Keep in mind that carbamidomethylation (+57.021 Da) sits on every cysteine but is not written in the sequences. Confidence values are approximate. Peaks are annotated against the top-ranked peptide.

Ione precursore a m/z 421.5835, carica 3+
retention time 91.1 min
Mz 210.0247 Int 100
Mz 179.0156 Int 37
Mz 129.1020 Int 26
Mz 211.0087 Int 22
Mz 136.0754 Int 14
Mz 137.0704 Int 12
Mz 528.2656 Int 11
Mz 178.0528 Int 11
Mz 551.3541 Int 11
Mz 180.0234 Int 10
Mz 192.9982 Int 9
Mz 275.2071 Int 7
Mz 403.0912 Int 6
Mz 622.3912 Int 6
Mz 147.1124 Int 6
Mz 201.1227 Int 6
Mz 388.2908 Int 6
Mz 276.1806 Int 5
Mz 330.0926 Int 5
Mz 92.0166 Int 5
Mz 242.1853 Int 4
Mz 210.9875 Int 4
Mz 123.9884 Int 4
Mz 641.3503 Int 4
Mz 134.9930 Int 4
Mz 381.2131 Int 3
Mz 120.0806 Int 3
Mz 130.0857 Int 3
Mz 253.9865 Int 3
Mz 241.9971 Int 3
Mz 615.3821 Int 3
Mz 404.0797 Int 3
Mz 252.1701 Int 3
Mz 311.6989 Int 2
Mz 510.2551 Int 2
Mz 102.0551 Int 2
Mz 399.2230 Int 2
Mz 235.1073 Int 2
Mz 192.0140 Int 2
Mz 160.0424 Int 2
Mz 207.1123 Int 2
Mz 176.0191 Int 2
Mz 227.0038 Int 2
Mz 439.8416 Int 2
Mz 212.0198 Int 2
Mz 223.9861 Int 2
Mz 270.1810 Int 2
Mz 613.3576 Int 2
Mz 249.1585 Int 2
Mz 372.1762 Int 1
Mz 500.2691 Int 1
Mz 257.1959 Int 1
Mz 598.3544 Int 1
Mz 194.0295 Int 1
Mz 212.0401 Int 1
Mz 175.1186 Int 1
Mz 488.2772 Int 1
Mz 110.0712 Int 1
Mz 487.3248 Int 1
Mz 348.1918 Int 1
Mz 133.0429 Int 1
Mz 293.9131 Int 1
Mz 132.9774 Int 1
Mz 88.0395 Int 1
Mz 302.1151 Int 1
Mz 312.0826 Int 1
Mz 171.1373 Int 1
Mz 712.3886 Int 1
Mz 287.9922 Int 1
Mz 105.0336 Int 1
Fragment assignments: 102.06 -> imm E; 129.10 -> y(1)-18; 130.09 -> y(1)-17; 136.08 -> imm Y; 147.11 -> y(1); 201.12 -> y(2)-17; 311.70 -> y(5)^2+; 381.21 -> y(3); 399.22 -> b(4); 500.27 -> a(5); 510.26 -> b(5)-18; 528.27 -> b(5); 613.36 -> a(6); 622.39 -> y(5); 641.35 -> b(6)
Peptide: LPTSELKIYAK (90%)
Mods: none; Precursor mass error: +0.4 ppm; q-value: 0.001; Protein match: Fibrous sheath-interacting protein 2 (FSIP2, Q5CZC0); Location: 2730-2740; Taxon: Homo sapiens; Observed mass: 1261.729 Da; Order not fixed by the main ion series: L1-S4, K7-I8, Y9-A10

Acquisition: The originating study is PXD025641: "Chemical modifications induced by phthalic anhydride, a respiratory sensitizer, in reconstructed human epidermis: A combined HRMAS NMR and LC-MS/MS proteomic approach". The sample originates from Homo sapiens. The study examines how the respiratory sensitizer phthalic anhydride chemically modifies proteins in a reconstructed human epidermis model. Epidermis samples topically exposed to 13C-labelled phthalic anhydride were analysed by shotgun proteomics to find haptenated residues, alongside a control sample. Sample conditions: material: reconstructed human epidermis. Enzyme used for proteolysis: trypsin. Instrument used: Q Exactive HF.